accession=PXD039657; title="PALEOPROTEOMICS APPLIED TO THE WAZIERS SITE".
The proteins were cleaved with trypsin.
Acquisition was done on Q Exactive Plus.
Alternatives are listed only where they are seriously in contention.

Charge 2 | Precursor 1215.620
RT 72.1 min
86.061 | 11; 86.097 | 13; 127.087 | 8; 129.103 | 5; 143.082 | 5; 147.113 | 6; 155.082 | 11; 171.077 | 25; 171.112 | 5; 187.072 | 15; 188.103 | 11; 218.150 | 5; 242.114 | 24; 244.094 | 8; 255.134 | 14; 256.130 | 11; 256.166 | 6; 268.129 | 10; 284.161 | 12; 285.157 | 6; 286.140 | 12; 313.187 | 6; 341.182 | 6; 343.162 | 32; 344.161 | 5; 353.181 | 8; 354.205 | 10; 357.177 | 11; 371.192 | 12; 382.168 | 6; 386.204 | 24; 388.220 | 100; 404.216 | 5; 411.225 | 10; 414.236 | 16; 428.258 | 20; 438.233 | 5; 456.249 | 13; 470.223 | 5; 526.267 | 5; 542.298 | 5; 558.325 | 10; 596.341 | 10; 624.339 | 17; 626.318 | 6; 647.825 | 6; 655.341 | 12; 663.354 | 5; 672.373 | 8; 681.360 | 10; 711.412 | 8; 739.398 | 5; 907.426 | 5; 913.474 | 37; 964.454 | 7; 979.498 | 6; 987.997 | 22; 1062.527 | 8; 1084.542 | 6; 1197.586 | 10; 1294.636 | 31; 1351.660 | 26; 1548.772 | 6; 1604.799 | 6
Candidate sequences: {"GEVGLP[+15.9949]GLSGPVGPP[+15.9949]GNP[+15.9949]GANGLP[+15.9949]GAK": "leaning, 75%"}
Matched peaks:
y4 388.220
y10 913.474
b4 343.162
y14 1294.636
y15 1351.660
P[+15.9949]G internal 171.077
SGP internal 242.114
y22(2+) 987.997
b2 187.072
Imm-L/I 86.097
b5 456.249
GLP[+15.9949] internal 284.161
b3 286.140
y4-NH3 371.192
y7-NH3 655.341
GP internal 155.082
y6 558.325
y13 1197.586
b3-H2O 268.129
y7 672.373
GP-CO internal 127.087
y1 147.113
NGL internal 285.157
GLP[+15.9949]G internal 341.182
y12 1084.542
y14(2+) 647.825
y18 1604.799
b7 626.318
GL internal 171.112
b5-H2O 438.233
b8 739.398
y2 218.150
y1-H2O 129.103
P[+15.9949]G-CO internal 143.082